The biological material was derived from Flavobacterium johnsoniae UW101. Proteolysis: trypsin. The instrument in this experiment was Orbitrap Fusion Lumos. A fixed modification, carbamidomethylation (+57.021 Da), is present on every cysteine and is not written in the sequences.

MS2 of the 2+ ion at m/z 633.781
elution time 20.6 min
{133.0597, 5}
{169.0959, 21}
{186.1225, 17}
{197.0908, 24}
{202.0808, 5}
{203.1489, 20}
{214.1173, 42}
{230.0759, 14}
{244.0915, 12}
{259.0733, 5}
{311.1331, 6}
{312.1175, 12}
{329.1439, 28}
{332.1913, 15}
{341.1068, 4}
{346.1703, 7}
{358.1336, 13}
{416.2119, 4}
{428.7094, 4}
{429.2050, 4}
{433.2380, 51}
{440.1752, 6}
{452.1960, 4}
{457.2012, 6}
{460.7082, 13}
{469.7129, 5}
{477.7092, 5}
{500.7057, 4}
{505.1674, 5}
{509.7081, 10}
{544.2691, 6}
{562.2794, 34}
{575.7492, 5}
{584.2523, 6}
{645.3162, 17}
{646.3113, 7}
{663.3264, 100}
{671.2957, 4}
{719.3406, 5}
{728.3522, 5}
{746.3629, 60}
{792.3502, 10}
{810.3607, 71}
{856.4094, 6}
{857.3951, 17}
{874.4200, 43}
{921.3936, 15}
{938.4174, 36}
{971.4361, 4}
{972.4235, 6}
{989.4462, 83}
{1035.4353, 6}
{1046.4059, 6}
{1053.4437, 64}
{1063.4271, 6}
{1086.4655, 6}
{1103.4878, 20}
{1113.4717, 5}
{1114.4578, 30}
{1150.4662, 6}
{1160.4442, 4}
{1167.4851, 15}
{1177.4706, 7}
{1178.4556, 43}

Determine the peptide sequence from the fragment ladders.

The neutral mass of the precursor (m/z 633.781, 2+) is 1265.547 Da.

Take water plus a proton (19.018) as the start and read the y series from the C-terminus:
y(n) 203.1489: +184.1311 = a gap that fits A + L/I (order open)
y(n) 332.1913: +129.0424 = E
y(n) 433.2380: +101.0467 = T
y(n) 562.2794: +129.0414 = E
y(n) 663.3264: +101.0470 = T
y(n) 810.3607: +147.0343 = M(+15.99)
y(n) 938.4174: +128.0567 = Q
y(n) 1053.4437: +115.0263 = D
y(n) 1167.4851: +114.0414 = N
Last y -> MH+ (whole peptide): 99.07 = V

Series: b; read from: N-terminus; start: a proton (1.007):
b2 214.1173: +213.1100 = a gap that fits G + R, or N + V (order open)
b3 329.1439: +115.0266 = D
b4 457.2012: +128.0573 = Q

Together the steps give VNDQM[Oxidation]TETE[184.1311 Da], with each open stretch written as its mass.

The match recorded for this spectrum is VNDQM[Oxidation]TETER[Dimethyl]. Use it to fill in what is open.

R[Dimethyl] accounts for the 184.1311 gap (calc. 184.132).
The peptide's calculated mass is 1265.556 Da.

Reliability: probable, 90%
Marked peaks: 663.3264 -> y5; 989.4462 -> y8-CH4SO; 810.3607 -> y6; 1053.4437 -> y8; 746.3629 -> y6-CH4SO; 433.2380 -> y3; 874.4200 -> y7-CH4SO; 214.1173 -> b2; 938.4174 -> y7; 562.2794 -> y4; 329.1439 -> b3; 197.0908 -> b2-NH3; 203.1489 -> y1; 1103.4878 -> y9-CH4SO; 645.3162 -> y5-H2O; 186.1225 -> a2; 1167.4851 -> y9; 921.3936 -> y7-NH3; 332.1913 -> y2; 230.0759 -> internal ND; 460.7082 -> y7-H2O^2+; 358.1336 -> internal NDQ; 244.0915 -> internal DQ; 312.1175 -> b3-NH3; 792.3502 -> y6-H2O; 1035.4353 -> y8-H2O; 440.1752 -> b4-NH3; 457.2012 -> b4; 1150.4662 -> y9-NH3; 544.2691 -> y4-H2O; 584.2523 -> y9^2+; 1046.4059 -> b9-H2O; 311.1331 -> b3-H2O; 202.0808 -> internal ND-CO; 469.7129 -> y7^2+; 505.1674 -> internal NDQM[Oxidation]; 416.2119 -> y3-NH3; 429.2050 -> a4